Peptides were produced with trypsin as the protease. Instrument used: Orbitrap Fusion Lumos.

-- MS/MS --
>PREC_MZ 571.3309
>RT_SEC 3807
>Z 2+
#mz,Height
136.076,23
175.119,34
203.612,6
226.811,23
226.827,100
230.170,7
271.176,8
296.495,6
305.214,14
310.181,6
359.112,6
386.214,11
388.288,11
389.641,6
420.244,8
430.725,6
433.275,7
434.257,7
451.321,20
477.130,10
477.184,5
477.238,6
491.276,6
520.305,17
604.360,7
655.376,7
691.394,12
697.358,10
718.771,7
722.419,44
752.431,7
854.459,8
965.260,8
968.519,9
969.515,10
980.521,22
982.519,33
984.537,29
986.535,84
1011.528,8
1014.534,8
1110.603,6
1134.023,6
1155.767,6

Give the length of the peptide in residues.
It has 7 residues.

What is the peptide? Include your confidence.
(tmtpro)-DALSYLR
Posterior probability: 0.98
Competing matches: nothing close

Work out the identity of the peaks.
136.076 (Imm-Y) | 175.119 (y1) | 271.176 (y2-NH3) | 305.214 (cleaved tag) | 420.244 (b1) | 491.276 (b2) | 604.360 (b3) | 691.394 (b4) | 722.419 (y6) | 854.459 (b5)

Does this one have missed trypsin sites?
Missed sites: 0.

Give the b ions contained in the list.
b1, b2, b3, b4 and b5.